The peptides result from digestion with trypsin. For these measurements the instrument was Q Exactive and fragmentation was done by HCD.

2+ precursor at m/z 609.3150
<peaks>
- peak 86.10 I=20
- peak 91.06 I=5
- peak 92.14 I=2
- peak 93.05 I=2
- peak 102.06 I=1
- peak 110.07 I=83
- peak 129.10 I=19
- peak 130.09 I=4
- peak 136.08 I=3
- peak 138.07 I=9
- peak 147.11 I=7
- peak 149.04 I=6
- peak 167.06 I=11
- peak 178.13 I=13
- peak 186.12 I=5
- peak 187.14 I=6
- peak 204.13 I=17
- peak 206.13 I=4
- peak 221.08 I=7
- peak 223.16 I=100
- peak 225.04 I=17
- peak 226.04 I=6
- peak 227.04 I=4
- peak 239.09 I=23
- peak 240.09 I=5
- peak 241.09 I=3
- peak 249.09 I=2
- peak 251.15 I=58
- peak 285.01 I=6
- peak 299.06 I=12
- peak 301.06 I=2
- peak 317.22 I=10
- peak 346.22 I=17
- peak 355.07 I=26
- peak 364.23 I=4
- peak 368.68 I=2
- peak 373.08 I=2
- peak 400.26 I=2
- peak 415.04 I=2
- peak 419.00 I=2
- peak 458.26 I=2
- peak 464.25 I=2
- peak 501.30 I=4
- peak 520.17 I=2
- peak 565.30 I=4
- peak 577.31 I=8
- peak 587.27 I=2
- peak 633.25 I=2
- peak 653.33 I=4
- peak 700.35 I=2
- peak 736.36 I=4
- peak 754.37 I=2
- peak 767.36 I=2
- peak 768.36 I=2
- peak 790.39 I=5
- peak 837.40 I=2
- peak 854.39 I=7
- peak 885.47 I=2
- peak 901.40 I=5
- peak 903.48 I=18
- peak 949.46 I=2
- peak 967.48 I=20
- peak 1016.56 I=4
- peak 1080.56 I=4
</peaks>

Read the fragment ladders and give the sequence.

Precursor: m/z 609.3150; charge: 2+; neutral mass: 1216.615 Da.

y fragments, read from the C-terminus, starting with one water and one proton (19.018):
y1 147.11: +128.09 = K
y2 204.13: +57.02 = G
y3 317.22: +113.09 = L/I
y4 464.25: +147.03 = M(+15.99)
y5 565.30: +101.05 = T
y7 767.36: +202.06 = a gap that could be A + M, or D + S
y8 854.39: +87.03 = S
y9 967.48: +113.09 = L/I
y10 1080.56: +113.08 = L/I
Delta (MH+ - last y): 137.06 = H

We read the b series from the N-terminus, starting from a proton (1.007):
b2 251.15: +250.14 = a gap that could be H + L/I
b3 364.23: +113.08 = L/I
b 653.33: +289.10 = residues left unassigned
b 754.37: +101.04 = T
b 901.40: +147.03 = M(+15.99)
Spacing between the final b ion and MH+ minus water: 298.21 = residues left unassigned

Result: HLLS[gap 202.06]TM[Oxidation]LGK, incomplete where a mass is shown. Read L as L or I.

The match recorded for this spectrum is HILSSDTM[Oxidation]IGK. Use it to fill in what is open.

The gap of 202.06 is SD, calculated 202.059.
Peptide mass: 1216.612 Da (calculated).

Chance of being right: 99%
Fragment ions: immonium L/I = 86.10, immonium H = 110.07, y1-H2O = 129.10, y1-NH3 = 130.09, y1 = 147.11, y2-H2O = 186.12, y2 = 204.13, a2 = 223.16, internal TM[Oxidation] = 249.09, b2 = 251.15, y3 = 317.22, b3-H2O = 346.22, b3 = 364.23, b7-H2O 2+ = 368.68, y4-CH4SO = 400.26, y4 = 464.25, y5-CH4SO = 501.30, y5 = 565.30, precursor-CH4SO 2+ = 577.31, b6 = 653.33, b7-H2O = 736.36, b7 = 754.37, y7 = 767.36, y8-CH4SO = 790.39, y8 = 854.39, b8 = 901.40, y9-CH4SO = 903.48, y9-H2O = 949.46, y9 = 967.48, y10-CH4SO = 1016.56, y10 = 1080.56